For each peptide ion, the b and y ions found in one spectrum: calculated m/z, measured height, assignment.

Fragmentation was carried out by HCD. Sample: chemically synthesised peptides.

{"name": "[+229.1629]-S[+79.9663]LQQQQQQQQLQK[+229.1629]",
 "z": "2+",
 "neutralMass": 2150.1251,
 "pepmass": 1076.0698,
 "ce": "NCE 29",
 "m_z": [376.276,397.169,504.334,510.253,617.418,638.311,745.477,766.370,873.536,894.428,1001.594,1022.487,1129.653,1150.546,1257.711,1278.604,1385.770,1513.828,1641.887,1754.971],
 "ab": [1.000,0.440,0.810,0.050,0.600,0.400,0.500,0.310,0.490,0.240,0.470,0.200,0.470,0.190,0.390,0.070,0.270,0.270,0.090,0.110],
 "annotation": ["y1","b1","y2","b2","y3","b3","y4","b4","y5","b5","y6","b6","y7","b7","y8","b8","y9","y10","y11","y12"]}

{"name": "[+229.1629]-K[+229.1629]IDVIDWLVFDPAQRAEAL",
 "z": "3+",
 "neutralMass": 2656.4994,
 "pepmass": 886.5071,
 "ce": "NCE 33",
 "m_z": [203.139,294.218,350.760,408.273,428.238,457.807,514.349,559.320,571.863,587.428,664.903,687.378,721.445,758.416,770.979,815.539,844.513,855.468,902.026,914.608,970.495,1027.692,1117.564,1142.719,1216.632,1328.798,1329.716,1441.882,1515.795,1630.822],
 "ab": [0.020,0.010,0.010,0.300,0.070,0.100,0.120,0.010,1.000,0.010,0.570,0.020,0.670,0.020,0.340,0.030,0.030,0.810,0.210,0.020,0.100,0.020,0.220,0.070,0.160,0.020,0.050,0.020,0.030,0.010],
 "annotation": ["y2","b1++","b2++","b3++","y8++","b4++","b5++","y5","b6++","b1","b7++","y6","b8++","y7","b9++","b3","b10++","y8","b11++","b4","y9","b5","y10","b6","y11","b7","y12","b8","y13","y14"]}

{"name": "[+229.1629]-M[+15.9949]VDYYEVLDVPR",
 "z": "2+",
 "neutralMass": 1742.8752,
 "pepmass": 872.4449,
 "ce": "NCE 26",
 "m_z": [272.172,371.240,377.206,591.301,698.420,754.364,1046.470,1145.539,1153.589,1268.616,1367.684,1373.650,1472.718],
 "ab": [0.167,1.000,0.111,0.333,0.111,0.056,0.111,0.056,0.389,0.111,0.111,0.500,0.111],
 "annotation": ["y2","y3","b1","b3","y6","b4","b6","b7","y9","y10","y11","b9","b10"]}

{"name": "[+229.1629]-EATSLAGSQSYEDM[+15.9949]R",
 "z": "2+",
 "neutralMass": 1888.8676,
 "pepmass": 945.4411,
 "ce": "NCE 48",
 "m_z": [175.119,322.154,359.213,430.250,531.298,618.330,731.414,802.451,859.472,946.504],
 "ab": [0.558,0.098,1.000,0.524,0.394,0.606,0.262,0.148,0.098,0.033],
 "annotation": ["y1","y2","b1","b2","b3","b4","b5","b6","b7","b8"]}

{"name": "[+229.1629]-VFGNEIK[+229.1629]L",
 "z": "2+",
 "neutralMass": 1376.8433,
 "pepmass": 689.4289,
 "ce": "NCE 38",
 "m_z": [329.239,476.307,489.360,533.328,602.444,623.882,647.371,731.486,776.414,845.529,889.498,902.551,1049.619],
 "ab": [1.000,0.300,0.570,0.130,0.320,0.400,0.170,0.100,0.490,0.100,0.290,0.330,0.690],
 "annotation": ["b1","b2","y2","b3","y3","b7++","b4","y4","b5","y5","b6","y6","y7"]}

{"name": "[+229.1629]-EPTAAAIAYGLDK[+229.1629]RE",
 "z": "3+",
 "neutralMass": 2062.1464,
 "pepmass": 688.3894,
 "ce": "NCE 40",
 "m_z": [304.162,331.213,359.213,388.727,456.266,473.780,555.311,557.313,590.830,628.350,647.372,661.419,682.890,699.387,718.409,753.927,770.425,776.446,804.451,852.978,883.509,946.552,954.546,1109.615,1180.652,1293.736,1364.774,1435.811],
 "ab": [0.030,1.000,0.590,0.020,0.030,0.020,0.040,0.050,0.030,0.160,0.020,0.190,0.020,0.210,0.020,0.030,0.270,0.020,0.020,0.150,0.060,0.060,0.100,0.050,0.070,0.020,0.010,0.010],
 "annotation": ["y2","y3++","b1","y4++","b2","y6++","y7++","b3","y8++","b4","y9++","y3","y10++","b5","y11++","y12++","b6","y4","y13++","y14++","b7","y6","b8","y7","y8","y9","y10","y11"]}

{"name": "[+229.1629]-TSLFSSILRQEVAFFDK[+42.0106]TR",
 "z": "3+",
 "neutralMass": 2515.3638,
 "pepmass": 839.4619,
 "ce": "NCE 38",
 "m_z": [175.119,331.218,418.250,446.272,531.334,617.871,678.402,746.422,765.434,795.956,831.475,852.466,855.436,905.009,919.992,926.473,965.551,978.543,993.526,1025.542,1036.057,1093.584,1171.633,1282.643],
 "ab": [0.490,0.180,0.120,1.000,0.220,0.370,0.140,0.270,0.170,0.300,0.350,0.250,0.170,0.290,0.170,0.310,0.300,0.140,0.150,0.260,0.740,0.200,0.220,0.250],
 "annotation": ["y1","b1","b2","y3","b3","b9++","b4","b11++","b5","b12++","b13++","b6","y6","b14++","y15++","y7","b7","b15++","y16++","y8","b16++","y18++","b18++","y10"]}

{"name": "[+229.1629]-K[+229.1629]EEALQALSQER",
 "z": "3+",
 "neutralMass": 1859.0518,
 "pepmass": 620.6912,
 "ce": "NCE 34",
 "m_z": [175.119,294.218,304.162,358.739,423.260,432.220,458.779,515.321,519.252,579.350,614.869,632.336,671.411,703.373,714.927,778.956,831.432,843.477,845.513,916.550,944.516,1015.553,1029.635,1144.596,1273.638],
 "ab": [0.639,0.115,0.066,0.377,0.820,0.066,0.771,0.754,0.295,1.000,0.983,0.312,0.312,0.443,0.180,0.082,0.328,0.246,0.098,0.098,0.115,0.131,0.049,0.066,0.049],
 "annotation": ["y1","b1++","y2","b2++","b3++","y3","b4++","b5++","y4","b6++","b7++","y5","b8++","y6","b9++","b10++","y7","b11++","b3","b4","y8","y9","b5","y10","y11"]}

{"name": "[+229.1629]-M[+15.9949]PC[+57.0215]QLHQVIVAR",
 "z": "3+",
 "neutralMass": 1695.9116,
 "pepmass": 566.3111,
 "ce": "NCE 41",
 "m_z": [175.119,345.224,377.206,411.751,458.309,468.293,474.258,506.749,557.377,570.778,612.338,620.312,634.289,660.864,685.436,726.389,762.348,822.494,875.432,935.578,1063.637,1223.668,1320.720],
 "ab": [0.671,0.146,0.451,0.159,0.415,0.037,0.012,0.061,0.732,0.085,0.024,0.049,0.122,0.049,1.000,0.012,0.244,0.634,0.122,0.146,0.061,0.024,0.024],
 "annotation": ["y1","y3","b1","y7++","y4","y8++","b2","b6++","y5","b7++","y10++","b8++","b3","y11++","y6","b10++","b4","y7","b5","y8","y9","y10","y11"]}